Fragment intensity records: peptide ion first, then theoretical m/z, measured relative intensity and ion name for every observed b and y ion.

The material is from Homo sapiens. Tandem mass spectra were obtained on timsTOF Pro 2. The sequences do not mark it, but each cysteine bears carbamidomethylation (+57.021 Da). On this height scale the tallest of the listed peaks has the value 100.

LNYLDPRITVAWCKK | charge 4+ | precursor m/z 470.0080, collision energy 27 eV
275.208	44	y2
346.681	5	y5^2
391.198	75	b3
435.238	63	y3
581.332	100	y9^2
619.309	55	b5
621.318	45	y4
629.858	56	y10^2
692.355	30	y5
716.361	51	b6
743.914	43	y12^2
825.445	78	y13^2
892.471	15	y7

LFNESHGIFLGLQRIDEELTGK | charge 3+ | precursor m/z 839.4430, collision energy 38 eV
305.182	64	y3
375.203	83	b3
504.245	50	b4
547.309	70	y5
591.277	48	b5
651.357	46	y11^2
676.351	36	y6
728.336	39	b6
785.358	30	b7
809.944	89	y14^2
866.486	70	y15^2
894.996	52	y16^2
898.442	100	b8
963.526	87	y17^2
985.510	77	b17^2
1007.042	75	y18^2
1045.510	33	b9
1050.031	53	b18^2
1071.563	55	y19^2
1106.573	34	b19^2
1128.585	85	y20^2
1157.097	72	b20^2
1158.594	34	b10
1185.608	99	b21^2
1215.616	40	b11
1358.727	31	y12
1471.812	28	y13
1618.880	5	y14

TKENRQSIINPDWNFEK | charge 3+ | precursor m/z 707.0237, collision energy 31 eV
230.150	50	b2
276.155	29	y2
315.172	40	b5^2
423.224	88	y3
468.217	36	y7^2
479.259	31	b8^2
525.238	76	y8^2
535.801	39	b9^2
537.267	20	y4
592.823	100	b10^2
698.863	39	b12^2
723.346	30	y5
791.902	48	b13^2
838.373	59	y6
844.427	16	b7
880.939	28	y14^2
922.458	35	b15^2
935.426	87	y7
945.461	45	y15^2
957.511	29	b8
1009.508	36	y16^2
1049.469	59	y8
1070.595	29	b9
1162.553	26	y9
1184.638	19	b10

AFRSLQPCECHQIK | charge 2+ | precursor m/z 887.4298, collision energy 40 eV
375.214	59	b3
388.255	100	y3
525.314	93	y4
575.330	84	b5
685.345	8	y5
703.389	54	b6
814.388	99	y6
960.472	53	b8
1199.530	72	y9
1386.604	31	b11

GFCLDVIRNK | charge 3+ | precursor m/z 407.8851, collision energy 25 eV
261.156	100	y2
530.341	57	y4
629.409	46	y5
744.436	28	y6
857.520	35	y7

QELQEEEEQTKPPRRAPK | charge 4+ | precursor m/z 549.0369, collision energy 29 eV
411.259	96	y7^2
499.251	63	b4
525.830	100	y9^2
589.859	55	y10^2
628.294	32	b5
654.381	7	y11^2
718.902	55	y12^2
783.423	99	y13^2
847.945	55	y14^2
911.974	87	y15^2

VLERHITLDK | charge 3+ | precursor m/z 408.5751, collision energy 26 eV
262.140	26	y2
375.224	7	y3
425.251	47	b7^2
441.761	25	y7^2
476.271	100	y4
498.303	18	b4
506.283	32	y8^2
562.825	24	y9^2
589.356	16	y5
635.362	30	b5
726.414	17	y6
748.446	18	b6
849.494	17	b7
882.516	15	y7
1124.642	18	y9

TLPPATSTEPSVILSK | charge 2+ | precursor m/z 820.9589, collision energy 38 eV
480.282	79	b5
581.329	65	b6
743.466	58	y7
769.409	21	b8
973.556	80	y9
1161.636	38	y11
1232.673	67	y12
1329.726	100	y13
1426.779	53	y14

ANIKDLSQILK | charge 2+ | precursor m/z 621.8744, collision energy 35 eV
260.197	56	y2
299.171	18	b3
373.281	61	y3
427.266	41	b4
501.340	29	y4
542.293	47	b5
588.372	23	y5
655.377	38	b6
701.456	24	y6
742.409	53	b7
816.483	100	y7
870.468	24	b8
944.578	59	y8
983.552	25	b9
1057.662	33	y9
1096.636	47	b10

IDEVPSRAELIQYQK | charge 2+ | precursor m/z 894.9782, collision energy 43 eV
358.161	80	b3
438.235	40	y3
566.293	77	y4
679.377	42	y5
792.461	100	y6
997.495	79	b9
1110.579	49	b10
1223.663	93	b11
1351.722	63	b12
1514.785	52	b13
1642.844	60	b14